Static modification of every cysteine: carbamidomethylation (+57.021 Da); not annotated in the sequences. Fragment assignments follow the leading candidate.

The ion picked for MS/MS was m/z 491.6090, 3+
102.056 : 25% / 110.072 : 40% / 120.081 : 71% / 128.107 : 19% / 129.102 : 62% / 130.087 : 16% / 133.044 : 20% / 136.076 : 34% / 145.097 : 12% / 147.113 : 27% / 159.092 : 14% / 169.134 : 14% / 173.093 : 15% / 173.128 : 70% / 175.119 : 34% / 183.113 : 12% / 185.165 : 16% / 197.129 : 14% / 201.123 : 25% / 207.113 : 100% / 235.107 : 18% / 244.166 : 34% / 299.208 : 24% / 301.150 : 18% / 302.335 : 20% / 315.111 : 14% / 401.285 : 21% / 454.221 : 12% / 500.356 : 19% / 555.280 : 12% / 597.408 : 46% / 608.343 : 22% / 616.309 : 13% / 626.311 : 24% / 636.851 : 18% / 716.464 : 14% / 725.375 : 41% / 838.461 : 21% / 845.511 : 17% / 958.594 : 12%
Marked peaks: y1 +K 147.113; y6 716.464; y7 +E 845.511; y8 +I 958.594; y10^2+ +PC 608.343; y11^2+ +G 636.851; b2 +VT 201.123; y1-H2O 129.102; y1-NH3 130.087; b2-H2O 183.113; a2 173.128; int GPC 315.111; Imm-E 102.056; Imm-C(cam) 133.044
Likeliest peptide: VTGPCIESILQKK
How sure: near certain, 99%
Competing matches: -
Modified residues: only the fixed ones
Formula: C64H113N17O20S
Calculated mass: 1471.8069 Da
Error: -1.1 ppm
Bonds covered: 6 of 12
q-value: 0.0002
Taxon: Giardia duodenalis
Order taken from the database: V1-T2, P4-C5, S8-K12

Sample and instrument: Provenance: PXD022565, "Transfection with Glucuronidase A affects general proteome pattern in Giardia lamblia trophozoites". The sample was taken from Giardia duodenalis assemblage B. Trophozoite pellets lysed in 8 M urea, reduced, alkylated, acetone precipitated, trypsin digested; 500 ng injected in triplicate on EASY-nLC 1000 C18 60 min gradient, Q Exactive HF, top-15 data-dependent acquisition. Experimental condition: strain: WBC6; material: trophozoites; genotype: wild type (untransfected); medium: modified TYI-S-33. Proteins were digested with trypsin. Measured on Q Exactive HF (HCD).